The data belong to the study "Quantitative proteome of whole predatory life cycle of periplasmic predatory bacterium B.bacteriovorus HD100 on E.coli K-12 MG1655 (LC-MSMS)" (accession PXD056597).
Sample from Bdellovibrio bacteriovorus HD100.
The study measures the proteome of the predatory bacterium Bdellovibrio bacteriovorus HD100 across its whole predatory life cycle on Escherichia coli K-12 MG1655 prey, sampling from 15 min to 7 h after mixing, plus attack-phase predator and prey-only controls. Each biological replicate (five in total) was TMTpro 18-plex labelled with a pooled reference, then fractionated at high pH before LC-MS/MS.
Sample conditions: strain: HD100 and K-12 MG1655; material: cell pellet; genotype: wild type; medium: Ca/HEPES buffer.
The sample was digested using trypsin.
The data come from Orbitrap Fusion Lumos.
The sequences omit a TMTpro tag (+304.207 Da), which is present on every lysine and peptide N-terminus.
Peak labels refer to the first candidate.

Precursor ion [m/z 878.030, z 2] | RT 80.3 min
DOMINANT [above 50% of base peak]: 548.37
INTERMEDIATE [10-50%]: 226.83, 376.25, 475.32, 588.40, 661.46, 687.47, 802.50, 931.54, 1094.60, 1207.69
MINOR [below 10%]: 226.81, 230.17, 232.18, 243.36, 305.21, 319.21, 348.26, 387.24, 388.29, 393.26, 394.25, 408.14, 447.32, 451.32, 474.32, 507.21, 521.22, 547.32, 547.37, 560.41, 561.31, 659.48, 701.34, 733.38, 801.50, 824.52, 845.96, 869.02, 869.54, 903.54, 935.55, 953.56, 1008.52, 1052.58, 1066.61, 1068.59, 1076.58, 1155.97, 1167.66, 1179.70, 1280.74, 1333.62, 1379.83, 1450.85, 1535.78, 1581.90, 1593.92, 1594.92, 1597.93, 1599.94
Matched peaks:
* 548.37 = y2
* 1094.60 = b7
* 588.40 = b3
* 1207.69 = b8
* 475.32 = b2
* 931.54 = b6
* 376.25 = b1
* 802.50 = b5
* 687.47 = b4
* 661.46 = y3
* 451.32 = y1
* 1066.61 = a7
* 1068.59 = y6
* 953.56 = y5
* 305.21 = whole tag
* 824.52 = y4
* 1179.70 = a8
* 1280.74 = y8
* 348.26 = a1
* 1167.66 = y7
* 447.32 = a2
* 560.41 = a3
* 659.48 = a4
* 903.54 = a6
* 935.55 = y5-H2O
* 869.02 = precursor-H2O++
* 408.14 = int(DEY)
* 507.21 = int(VDEY)
* 521.22 = int(DEYL)
Candidate peptides:
* AVLVDEYLPK - high, 99%
Mods: only the fixed ones; Chemical formula: C70[13C]14H137N13[15N]4O22; Bond coverage: 9 of 9; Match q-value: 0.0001; Protein match: Putative transcriptional regulator (Bd3465, Q6MHS5); Protein's organism: Bdellovibrio bacteriovorus; Order not fixed by the main ion series: none